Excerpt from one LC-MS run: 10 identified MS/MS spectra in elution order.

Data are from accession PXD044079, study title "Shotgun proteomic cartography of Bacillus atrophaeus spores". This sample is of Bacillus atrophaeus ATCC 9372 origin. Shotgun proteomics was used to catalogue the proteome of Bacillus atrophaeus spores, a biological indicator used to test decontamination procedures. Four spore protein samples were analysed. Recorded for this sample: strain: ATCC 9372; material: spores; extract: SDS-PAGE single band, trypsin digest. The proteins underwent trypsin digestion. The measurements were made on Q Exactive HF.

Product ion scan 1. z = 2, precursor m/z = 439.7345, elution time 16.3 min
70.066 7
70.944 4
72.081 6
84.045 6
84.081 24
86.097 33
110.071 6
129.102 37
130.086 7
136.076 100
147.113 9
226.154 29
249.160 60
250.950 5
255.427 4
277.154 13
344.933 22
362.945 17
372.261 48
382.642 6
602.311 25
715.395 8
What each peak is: 147.113: y1, 372.261: y3, 602.311: y5, 715.395: y6, 277.154: b2, 129.102: y1-H2O, 130.086: y1-NH3, 249.160: a2, 226.154: internal-PK, 70.066: imm P, 84.081: imm K-NH3, 86.097: imm L/I, 136.076: imm Y
Putative IDs: {"YLDDPKK": 0.99}
Formula: C40H63N9O13; Error: -0.1 ppm; Observed mass: 877.454 Da; Stretches of unproven order: P5-K6

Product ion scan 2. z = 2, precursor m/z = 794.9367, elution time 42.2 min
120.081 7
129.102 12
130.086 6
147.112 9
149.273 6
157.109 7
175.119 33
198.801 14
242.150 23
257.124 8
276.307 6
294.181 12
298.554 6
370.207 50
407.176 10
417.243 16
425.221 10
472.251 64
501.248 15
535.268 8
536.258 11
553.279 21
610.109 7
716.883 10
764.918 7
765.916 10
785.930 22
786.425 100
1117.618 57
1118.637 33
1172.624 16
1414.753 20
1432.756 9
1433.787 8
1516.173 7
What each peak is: 175.119: y1, 417.243: y3, 1117.618: y10, 1432.756: y13, 716.883: y13^2, 472.251: b4, 1172.624: b11, 1414.753: b13, 157.109: y1-H2O, 785.930: prec-H2O^2, 786.425: prec-NH3^2
Putative IDs: {"RLSDASVSKVEIER": 0.90}
Formula: C66H117N21O24; Error: +0.5 ppm; Observed mass: 1587.859 Da; Stretches of unproven order: L2-D4, A5-E11, I12-E13

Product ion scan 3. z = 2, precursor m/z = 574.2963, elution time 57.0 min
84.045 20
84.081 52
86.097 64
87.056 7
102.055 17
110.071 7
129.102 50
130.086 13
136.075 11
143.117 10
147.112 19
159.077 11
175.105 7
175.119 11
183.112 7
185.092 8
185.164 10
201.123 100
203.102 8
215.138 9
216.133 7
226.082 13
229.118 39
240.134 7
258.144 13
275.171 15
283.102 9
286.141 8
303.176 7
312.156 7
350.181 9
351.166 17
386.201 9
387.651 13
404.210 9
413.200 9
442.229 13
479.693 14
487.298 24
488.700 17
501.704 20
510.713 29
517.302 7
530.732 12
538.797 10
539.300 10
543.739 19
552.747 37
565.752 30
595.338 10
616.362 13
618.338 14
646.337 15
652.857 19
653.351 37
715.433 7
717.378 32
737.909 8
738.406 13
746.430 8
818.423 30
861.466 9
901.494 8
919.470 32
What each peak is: 147.112: y1, 275.171: y2, 404.210: y3, 517.302: y4, 646.337: y5, 717.378: y6, 818.423: y7, 919.470: y8, 229.118: b2, 129.102: y1-H2O, 130.086: y1-NH3, 258.144: y2-NH3, 386.201: y3-H2O, 312.156: b3-H2O, 413.200: b4-H2O, 201.123: a2, 84.045: imm E-H2O, 84.081: imm K-NH3, 86.097: imm L/I, 102.055: imm E
Putative IDs: {"DLTTAEIEQK": 0.99}
Formula: C48H82N12O20; Error: +1.1 ppm; Observed mass: 1146.578 Da; Stretches of unproven order: D1-L2

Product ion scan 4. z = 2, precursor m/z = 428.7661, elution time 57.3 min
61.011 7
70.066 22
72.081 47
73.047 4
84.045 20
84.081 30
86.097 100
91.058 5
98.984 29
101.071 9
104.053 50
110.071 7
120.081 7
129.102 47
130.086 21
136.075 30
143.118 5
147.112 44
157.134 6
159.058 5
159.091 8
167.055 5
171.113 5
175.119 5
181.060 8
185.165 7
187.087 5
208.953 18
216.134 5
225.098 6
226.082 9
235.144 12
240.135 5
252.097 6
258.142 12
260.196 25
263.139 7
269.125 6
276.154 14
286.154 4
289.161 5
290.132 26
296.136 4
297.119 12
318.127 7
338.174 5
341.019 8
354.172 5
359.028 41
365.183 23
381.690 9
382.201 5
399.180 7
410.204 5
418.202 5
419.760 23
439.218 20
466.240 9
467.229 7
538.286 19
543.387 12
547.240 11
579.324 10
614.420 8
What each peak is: 147.112: y1, 260.196: y2, 543.387: y5, 614.420: y6, 129.102: y1-H2O, 130.086: y1-NH3, 225.098: b2-H2O, 226.082: b2-NH3, 296.136: b3-H2O, 297.119: b3-NH3, 410.204: b4-NH3, 466.240: b5-H2O, 467.229: b5-NH3, 579.324: b6-H2O, 101.071: a1, 286.154: a3, 419.760: prec-H2O^2, 84.045: imm Q-NH3, 84.081: imm K-NH3, 86.097: imm L/I
Putative IDs: {"QNAIGILK": 0.99}
Formula: C38H69N11O11; Error: -0.2 ppm; Observed mass: 855.518 Da; Stretches of unproven order: Q1-N2, I4-I6

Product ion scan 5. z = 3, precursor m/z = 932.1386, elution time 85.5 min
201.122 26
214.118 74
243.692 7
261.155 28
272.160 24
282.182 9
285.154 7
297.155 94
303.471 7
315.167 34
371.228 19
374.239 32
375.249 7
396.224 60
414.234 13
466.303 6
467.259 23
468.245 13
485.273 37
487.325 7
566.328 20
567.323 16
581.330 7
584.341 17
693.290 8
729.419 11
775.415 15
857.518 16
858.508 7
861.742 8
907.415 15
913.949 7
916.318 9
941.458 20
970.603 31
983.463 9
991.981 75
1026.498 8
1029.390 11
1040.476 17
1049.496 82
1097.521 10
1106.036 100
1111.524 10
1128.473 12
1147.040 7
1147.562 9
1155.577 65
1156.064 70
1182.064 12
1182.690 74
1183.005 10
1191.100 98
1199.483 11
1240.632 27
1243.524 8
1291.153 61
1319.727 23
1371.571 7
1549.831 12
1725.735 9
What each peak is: 261.155: y3, 374.239: y4, 487.325: y5, 729.419: y7, 857.518: y8, 970.603: y9, 1182.690: y11, 1319.727: y12, 1549.831: y14, 775.415: y14^2, 941.458: y17^2, 991.981: y18^2, 1049.496: y19^2, 1106.036: y20^2, 1155.577: y21^2, 1191.100: y22^2, 1240.632: y23^2, 1291.153: y24^2, 214.118: b2, 315.167: b3, 414.234: b4, 485.273: b5, 584.341: b6, 983.463: y18-NH3^2, 1097.521: y20-NH3^2, 297.155: b3-H2O, 396.224: b4-H2O, 467.259: b5-H2O, 468.245: b5-NH3, 566.328: b6-H2O, 201.122: internal-VT, 272.160: internal-TVA, 371.228: internal-VTVA
Putative IDs: {"NVTVAVLDTGC(+57.02)DTEHPDLKNQIIGGK": 0.99}
Formula: C118H196N34O42S; Error: -1.0 ppm; Observed mass: 2793.394 Da; Stretches of unproven order: N1-V2, G10-D12, T13-E14, P16-D17, N20-Q21, G24-K26

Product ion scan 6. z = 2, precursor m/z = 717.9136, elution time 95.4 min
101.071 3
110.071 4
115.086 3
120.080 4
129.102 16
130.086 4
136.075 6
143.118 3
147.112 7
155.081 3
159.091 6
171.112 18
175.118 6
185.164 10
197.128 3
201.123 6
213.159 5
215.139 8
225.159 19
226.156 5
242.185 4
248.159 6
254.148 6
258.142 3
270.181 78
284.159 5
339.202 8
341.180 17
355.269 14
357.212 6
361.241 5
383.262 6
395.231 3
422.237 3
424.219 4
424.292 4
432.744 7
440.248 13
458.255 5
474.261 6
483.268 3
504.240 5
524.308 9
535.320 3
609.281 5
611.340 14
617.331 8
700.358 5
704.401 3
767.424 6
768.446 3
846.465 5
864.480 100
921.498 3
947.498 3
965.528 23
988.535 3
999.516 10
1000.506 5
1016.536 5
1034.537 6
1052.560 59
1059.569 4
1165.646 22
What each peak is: 147.112: y1, 248.159: y2, 361.241: y3, 524.308: y4, 611.340: y5, 767.424: y7, 864.480: y8, 432.744: y8^2, 965.528: y9, 483.268: y9^2, 1052.560: y10, 1165.646: y11, 171.112: b2, 270.181: b3, 383.262: b4, 129.102: y1-H2O, 130.086: y1-NH3, 846.465: y8-H2O, 474.261: y9-H2O^2, 1034.537: y10-H2O, 143.118: a2, 242.185: a3, 355.269: a4, 155.081: internal-PG, 185.164: internal-VI-CO, 197.128: internal-LT-H2O, 201.123: internal-IS, 213.159: internal-VI, 215.139: internal-LT, 254.148: internal-PGV, 341.180: internal-PGVS, 357.212: internal-GVIS, 504.240: internal-PGVSY, 617.331: internal-PGVSYL, 136.075: imm Y
Putative IDs: {"LGVISTPGVSYLTK": 0.99}
Formula: C66H111N15O20; Error: -0.2 ppm; Observed mass: 1433.813 Da; Stretches of unproven order: L1-G2, G8-V9

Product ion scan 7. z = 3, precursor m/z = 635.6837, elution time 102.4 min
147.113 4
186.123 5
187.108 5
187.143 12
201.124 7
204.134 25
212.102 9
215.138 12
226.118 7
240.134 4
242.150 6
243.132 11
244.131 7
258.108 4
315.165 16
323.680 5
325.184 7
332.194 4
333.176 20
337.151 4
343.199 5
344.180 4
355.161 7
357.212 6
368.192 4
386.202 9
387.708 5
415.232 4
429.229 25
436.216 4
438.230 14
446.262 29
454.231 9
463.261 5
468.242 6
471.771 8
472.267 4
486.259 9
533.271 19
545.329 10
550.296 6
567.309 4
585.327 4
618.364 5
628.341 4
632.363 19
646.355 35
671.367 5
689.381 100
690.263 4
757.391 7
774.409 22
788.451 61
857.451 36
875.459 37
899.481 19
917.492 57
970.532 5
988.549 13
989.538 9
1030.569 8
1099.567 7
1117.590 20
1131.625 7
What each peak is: 147.113: y1, 204.134: y2, 333.176: y3, 446.262: y4, 545.329: y5, 632.363: y6, 689.381: y7, 788.451: y8, 917.492: y9, 1030.569: y10, 1131.625: y11, 386.202: b3, 533.271: b4, 646.355: b5, 323.680: b5^2, 774.409: b6, 387.708: b6^2, 875.459: b7, 438.230: b7^2, 988.549: b8, 1117.590: b9, 186.123: y2-H2O, 187.108: y2-NH3, 315.165: y3-H2O, 429.229: y4-NH3, 671.367: y7-H2O, 899.481: y9-H2O, 240.134: b2-NH3, 368.192: b3-H2O, 628.341: b5-H2O, 757.391: b6-NH3, 857.451: b7-H2O, 970.532: b8-H2O, 486.259: b8-NH3^2, 1099.567: b9-H2O, 550.296: b9-H2O^2, 618.364: a5, 187.143: internal-TL-CO, 215.138: internal-TL, 226.118: internal-VGS-H2O, 242.150: internal-LQ, 243.132: internal-LE, 244.131: internal-VGS, 258.108: internal-QE, 325.184: internal-LQT-H2O, 343.199: internal-LQT, 344.180: internal-TLE, 357.212: internal-GSVL
Putative IDs: {"KQEFLQTLEVGSVLEGK": 0.99}
Formula: C85H141N21O28; Error: +2.0 ppm; Observed mass: 1904.029 Da; Stretches of unproven order: K1-E3

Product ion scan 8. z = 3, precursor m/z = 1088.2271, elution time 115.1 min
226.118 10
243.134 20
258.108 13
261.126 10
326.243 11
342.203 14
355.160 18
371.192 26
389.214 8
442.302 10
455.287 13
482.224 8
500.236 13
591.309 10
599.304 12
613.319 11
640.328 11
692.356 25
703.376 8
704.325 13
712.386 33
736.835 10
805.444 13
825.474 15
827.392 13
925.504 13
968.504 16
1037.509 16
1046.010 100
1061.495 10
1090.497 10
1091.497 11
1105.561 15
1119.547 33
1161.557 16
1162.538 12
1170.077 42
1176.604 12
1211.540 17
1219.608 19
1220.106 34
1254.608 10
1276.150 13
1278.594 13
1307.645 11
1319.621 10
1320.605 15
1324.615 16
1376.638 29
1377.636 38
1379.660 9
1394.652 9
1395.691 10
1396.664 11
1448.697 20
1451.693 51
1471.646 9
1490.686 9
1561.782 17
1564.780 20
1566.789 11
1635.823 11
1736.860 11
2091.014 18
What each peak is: 389.214: y3, 591.309: y5, 692.356: y6, 805.444: y7, 968.504: y8, 1105.561: y9, 1176.604: y10, 1307.645: y11, 1451.693: y13, 1564.780: y14, 1635.823: y15, 1736.860: y16, 2091.014: y19, 1046.010: y19^2, 1119.547: y20^2, 1170.077: y21^2, 1219.608: y22^2, 1276.150: y23^2, 326.243: b3, 455.287: b4, 712.386: b6, 825.474: b7, 1377.636: y12-NH3, 1037.509: y19-NH3^2, 1161.557: y21-NH3^2, 1395.691: y25-H2O^2, 1566.789: y28-NH3^2, 226.118: internal-PQ, 243.134: internal-LE, 258.108: internal-EQ, 342.203: internal-VLE, 355.160: internal-PQE, 371.192: internal-LEQ, 500.236: internal-LEQE, 640.328: internal-PQETAI, 1220.106: y22^2+i
Putative IDs: {"LVLEQELVTFPQETAIGSMAHYITTTNQK": 0.99}
Formula: C145H232N36O47S; Error: +0.1 ppm; Observed mass: 3261.659 Da; Stretches of unproven order: L1-L3, Q5-E6, P11-E13, G17-S18, N27-K29

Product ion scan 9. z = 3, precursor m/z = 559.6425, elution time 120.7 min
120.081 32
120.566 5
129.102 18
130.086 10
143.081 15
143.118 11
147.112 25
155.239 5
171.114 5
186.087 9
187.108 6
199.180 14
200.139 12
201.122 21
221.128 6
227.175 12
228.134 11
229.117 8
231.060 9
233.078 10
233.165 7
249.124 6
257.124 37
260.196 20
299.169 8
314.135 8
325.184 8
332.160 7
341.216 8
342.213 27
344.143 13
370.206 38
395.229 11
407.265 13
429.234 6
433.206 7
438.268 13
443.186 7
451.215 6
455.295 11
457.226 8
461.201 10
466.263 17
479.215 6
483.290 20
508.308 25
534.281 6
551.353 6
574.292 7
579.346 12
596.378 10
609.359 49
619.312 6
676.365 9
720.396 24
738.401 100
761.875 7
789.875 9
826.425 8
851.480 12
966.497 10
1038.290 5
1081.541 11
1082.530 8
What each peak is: 147.112: y1, 260.196: y2, 407.265: y3, 508.308: y4, 609.359: y5, 738.401: y6, 851.480: y7, 966.497: y8, 1081.541: y9, 143.081: b2, 257.124: b3, 370.206: b4, 483.290: b5, 596.378: b6, 826.425: b8, 129.102: y1-H2O, 130.086: y1-NH3, 720.396: y6-H2O, 466.263: b5-NH3, 579.346: b6-NH3, 342.213: a4, 455.295: a5, 186.087: internal-AN, 199.180: internal-LL-CO, 200.139: internal-NL-CO, 201.122: internal-LD-CO, 221.128: internal-TF-CO, 227.175: internal-LL, 228.134: internal-NL, 229.117: internal-LD, 231.060: internal-DD, 249.124: internal-TF, 299.169: internal-ANL, 341.216: internal-NLL, 344.143: internal-LDD, 457.226: internal-LLDD, 479.215: internal-ETTF, 120.081: imm F
Putative IDs: {"AANLLLDDIETTFLK": 0.99}
Formula: C76H125N17O25; Error: +1.4 ppm; Observed mass: 1675.906 Da; Stretches of unproven order: none

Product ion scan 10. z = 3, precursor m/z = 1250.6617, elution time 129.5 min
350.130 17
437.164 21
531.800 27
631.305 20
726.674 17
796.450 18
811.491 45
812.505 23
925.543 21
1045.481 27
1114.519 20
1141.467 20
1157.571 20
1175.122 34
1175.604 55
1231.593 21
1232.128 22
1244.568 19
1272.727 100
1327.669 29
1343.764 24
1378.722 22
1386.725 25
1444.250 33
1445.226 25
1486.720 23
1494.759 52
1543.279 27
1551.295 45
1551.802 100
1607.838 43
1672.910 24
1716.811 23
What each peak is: 811.491: y8, 925.543: y9, 531.800: y10^2, 1272.727: y12, 1343.764: y13, 1672.910: y16, 1386.725: y25^2, 1444.250: y26^2, 1494.759: y27^2, 1551.295: y28^2, 1607.838: y29^2, 350.130: b3, 437.164: b4, 631.305: b6-H2O, 1551.802: y28^2+i
Putative IDs: {"FSDSVLLTDEMINEIEKISELAPLHNPANIVGIK": 0.90}
Formula: C167H273N41O54S; Error: +0.9 ppm; Observed mass: 3748.963 Da; Stretches of unproven order: F1-D3, E10-I18, S19-L21, P23-L24, P27-K34